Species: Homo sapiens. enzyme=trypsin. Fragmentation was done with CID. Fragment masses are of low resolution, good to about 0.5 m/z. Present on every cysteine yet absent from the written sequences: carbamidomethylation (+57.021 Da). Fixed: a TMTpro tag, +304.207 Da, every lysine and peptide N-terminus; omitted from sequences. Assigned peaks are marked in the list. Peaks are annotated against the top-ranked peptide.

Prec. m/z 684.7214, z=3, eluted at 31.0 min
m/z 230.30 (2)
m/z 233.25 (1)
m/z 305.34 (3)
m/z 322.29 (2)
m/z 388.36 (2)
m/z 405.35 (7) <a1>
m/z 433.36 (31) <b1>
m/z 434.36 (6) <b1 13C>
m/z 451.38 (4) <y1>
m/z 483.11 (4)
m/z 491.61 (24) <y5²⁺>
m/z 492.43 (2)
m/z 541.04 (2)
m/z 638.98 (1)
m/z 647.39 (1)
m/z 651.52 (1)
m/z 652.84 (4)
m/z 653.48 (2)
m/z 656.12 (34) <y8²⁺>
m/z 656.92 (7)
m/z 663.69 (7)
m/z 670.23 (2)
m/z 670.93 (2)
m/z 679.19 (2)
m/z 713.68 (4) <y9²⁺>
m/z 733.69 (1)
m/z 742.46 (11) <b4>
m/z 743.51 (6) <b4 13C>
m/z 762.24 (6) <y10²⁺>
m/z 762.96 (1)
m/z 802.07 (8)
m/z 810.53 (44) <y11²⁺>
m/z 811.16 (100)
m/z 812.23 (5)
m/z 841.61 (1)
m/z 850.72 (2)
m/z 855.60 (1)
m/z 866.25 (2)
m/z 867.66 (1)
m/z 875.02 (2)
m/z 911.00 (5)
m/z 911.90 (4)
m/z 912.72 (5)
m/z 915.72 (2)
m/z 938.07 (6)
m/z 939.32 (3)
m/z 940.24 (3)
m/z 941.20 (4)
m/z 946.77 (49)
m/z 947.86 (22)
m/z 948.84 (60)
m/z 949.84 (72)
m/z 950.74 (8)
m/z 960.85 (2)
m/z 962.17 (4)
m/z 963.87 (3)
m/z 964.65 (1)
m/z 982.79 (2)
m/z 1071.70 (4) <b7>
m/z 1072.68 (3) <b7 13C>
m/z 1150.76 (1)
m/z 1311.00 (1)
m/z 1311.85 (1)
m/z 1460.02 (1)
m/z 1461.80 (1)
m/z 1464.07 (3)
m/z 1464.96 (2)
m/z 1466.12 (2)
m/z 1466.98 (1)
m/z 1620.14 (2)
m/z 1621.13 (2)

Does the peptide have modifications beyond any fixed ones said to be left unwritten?
No reportable modification.

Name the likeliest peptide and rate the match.
QPPDVTENPYRK, 99%

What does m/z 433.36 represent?
The peak at m/z 433.36 is assigned to b1, which represents the first residue (Q), charge 1+.